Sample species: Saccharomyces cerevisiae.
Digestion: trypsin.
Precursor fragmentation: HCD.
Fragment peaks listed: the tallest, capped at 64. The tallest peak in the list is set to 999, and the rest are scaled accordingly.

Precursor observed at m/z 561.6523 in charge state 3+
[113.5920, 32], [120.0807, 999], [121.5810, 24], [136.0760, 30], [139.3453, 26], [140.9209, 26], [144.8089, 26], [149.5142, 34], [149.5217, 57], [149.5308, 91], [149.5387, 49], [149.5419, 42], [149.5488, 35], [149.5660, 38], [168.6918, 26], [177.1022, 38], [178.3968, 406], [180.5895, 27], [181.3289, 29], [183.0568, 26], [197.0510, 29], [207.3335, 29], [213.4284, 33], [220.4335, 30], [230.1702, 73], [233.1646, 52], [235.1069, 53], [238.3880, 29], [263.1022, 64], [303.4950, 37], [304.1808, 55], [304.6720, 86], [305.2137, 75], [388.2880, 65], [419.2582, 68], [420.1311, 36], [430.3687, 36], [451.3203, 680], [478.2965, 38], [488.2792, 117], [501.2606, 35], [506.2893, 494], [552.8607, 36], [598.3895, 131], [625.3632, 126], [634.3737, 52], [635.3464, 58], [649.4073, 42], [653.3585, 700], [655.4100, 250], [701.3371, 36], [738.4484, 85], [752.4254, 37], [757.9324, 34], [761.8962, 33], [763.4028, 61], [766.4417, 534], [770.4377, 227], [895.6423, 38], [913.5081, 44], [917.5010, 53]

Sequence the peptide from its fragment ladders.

The precursor appears at m/z 561.6523 with charge 3+; its neutral mass is 1681.935 Da.

We read the y series from the C-terminus, starting from water plus a proton (19.018):
y1 451.3203: +432.3025 = K(+304.21)
y2 598.3895: +147.0692 = F
y3 655.4100: +57.0205 = G
y4 770.4377: +115.0277 = D
y5 917.5010: +147.0633 = F
From the last y ion to the intact peptide (MH+): 765.44 = an open gap

b series, N-terminal residue first, counted from a proton (1.007):
b1 419.2582: +418.2509 = N with the terminal +304.21
b2 506.2893: +87.0311 = S
b3 653.3585: +147.0692 = F
b4 766.4417: +113.0832 = L/I
b5 913.5081: +147.0664 = F

The matching peptide is (tmtpro)-NSFLFDGFK(tmtpro); 1681.932 Da is its calculated mass. The masses do not tell L from I, so that choice is not read from the ladders.

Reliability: confident
Interpreted peaks: 120.0807: imm(F); 653.3585: b3; 451.3203: y1; 766.4417: b4; 506.2893: b2; 655.4100: y3; 770.4377: y4; 598.3895: y2; 625.3632: a3; 488.2792: b2-H2O; 738.4484: a4; 305.2137: cleaved tag; 419.2582: b1; 263.1022: FD internal; 635.3464: b3-H2O; 235.1069: SF internal; 917.5010: y5; 913.5081: b5; 478.2965: a2; 752.4254: y4-H2O